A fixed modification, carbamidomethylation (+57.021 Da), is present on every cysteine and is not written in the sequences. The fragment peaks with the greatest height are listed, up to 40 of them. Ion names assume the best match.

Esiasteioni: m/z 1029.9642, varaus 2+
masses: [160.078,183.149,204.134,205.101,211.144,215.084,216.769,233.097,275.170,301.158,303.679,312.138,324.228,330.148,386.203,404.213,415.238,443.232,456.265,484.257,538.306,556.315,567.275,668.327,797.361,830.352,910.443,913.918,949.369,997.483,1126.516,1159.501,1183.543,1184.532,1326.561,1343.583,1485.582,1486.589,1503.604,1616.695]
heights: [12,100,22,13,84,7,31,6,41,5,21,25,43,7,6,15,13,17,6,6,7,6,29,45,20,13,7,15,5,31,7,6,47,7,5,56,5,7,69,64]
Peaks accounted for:
y2: 204.13
y3: 275.17
y4: 404.21
y5: 567.28
y6: 668.33
y7: 797.36
y8: 910.44
y9: 997.48
y10: 1126.52
y11: 1183.54
y12: 1343.58
y13: 1503.60
y14: 1616.70
y16++: 913.92
b2: 233.10
b3: 330.15
b4: 443.23
b5: 556.32
y4-H2O: 386.20
y12-NH3: 1326.56
y13-H2O: 1485.58
y13-NH3: 1486.59
b2-H2O: 215.08
b3-H2O: 312.14
b5-H2O: 538.31
a2: 205.10
a4: 415.24
internal PI-CO: 183.15
internal PI: 211.14
internal PIL: 324.23
internal PILC: 484.26
Match: MTPILCCGESLETYEAGK (0.99)
Modified residues: only the fixed ones; Molecular formula: C86H139N21O31S3; Theoretical neutral mass: 2057.9108 Da; Error: +1.5 ppm; Matched intensity: 89%; Bonds covered: 15 of 17; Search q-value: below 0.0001; Protein match: Triosephosphate isomerase (tpiA, P72484); Protein's organism: Streptococcus mutans; Order not shown by the fragments: M1-T2, G17-K18

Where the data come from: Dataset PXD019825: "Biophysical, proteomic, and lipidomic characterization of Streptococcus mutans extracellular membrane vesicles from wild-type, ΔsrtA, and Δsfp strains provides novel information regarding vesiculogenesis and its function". The sample under study is from Streptococcus mutans serotype C. Conditions of this sample: material: cytoplasmic membrane; medium: Terleckyj defined medium; genotype: wild type. The protease used was trypsin. MS instrument: Q Exactive HF.